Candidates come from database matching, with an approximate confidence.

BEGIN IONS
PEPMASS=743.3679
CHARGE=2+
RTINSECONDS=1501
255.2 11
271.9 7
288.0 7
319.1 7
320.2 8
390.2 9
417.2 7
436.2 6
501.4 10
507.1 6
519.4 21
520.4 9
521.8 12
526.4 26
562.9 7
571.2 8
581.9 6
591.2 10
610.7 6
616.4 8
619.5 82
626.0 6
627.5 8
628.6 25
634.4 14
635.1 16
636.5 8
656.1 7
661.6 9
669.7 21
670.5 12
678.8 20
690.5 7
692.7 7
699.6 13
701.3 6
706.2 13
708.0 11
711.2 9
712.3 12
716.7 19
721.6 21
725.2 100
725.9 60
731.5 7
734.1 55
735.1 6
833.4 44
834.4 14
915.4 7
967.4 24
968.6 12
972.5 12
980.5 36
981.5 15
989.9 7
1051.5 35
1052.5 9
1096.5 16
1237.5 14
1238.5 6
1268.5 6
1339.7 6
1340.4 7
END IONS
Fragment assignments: 319.1 y(3) +TAK | 390.2 y(4) +A | 519.4 y(5) +E | 634.4 y(6) +D | 833.4 y(8) +AK | 980.5 y(9) +F | 1051.5 y(10) +A | 526.4 y(10)^2 | 591.2 y(11)^2 +E | 1237.5 y(12) +G | 619.5 y(12)^2 | 967.4 b(9) | 1096.5 b(10) +E | 1268.5 b(12) +AT | 1339.7 b(13) +A | 581.9 y(11)-H2O^2 | 288.0 b(3)-H2O | 706.2 b(7)-H2O | 635.1 b(6)-H2O or b(12)^2 | 734.1 precursor-H2O^2 | 520.4 y(5) 13C | 968.6 b(9) 13C | 981.5 y(9) 13C | 1052.5 y(10) 13C | 1238.5 y(12) 13C
Proposed sequence: TFGEAFAKDEATAK [99%]
Mods: none; Chemical formula: C66H100N16O23; Theoretical neutral mass: 1484.7147 Da; Precursor mass error: +4.4 ppm; Explained intensity: 48%; Observed mass: 1484.721 Da

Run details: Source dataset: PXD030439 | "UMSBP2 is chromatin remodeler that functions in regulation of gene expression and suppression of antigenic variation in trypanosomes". The sample comes from Trypanosoma brucei. Sample details: material: cell lysate; treatment: affinity pull-down with TbUMSBP2 bait; extract: high-salt eluate, SDS-PAGE gel band, tryptic digest. Protein digestion was performed with trypsin. Acquisition details: instrument LTQ Orbitrap, fragmentation CID. Fragments were measured at unit resolution, so match them within 0.5 m/z.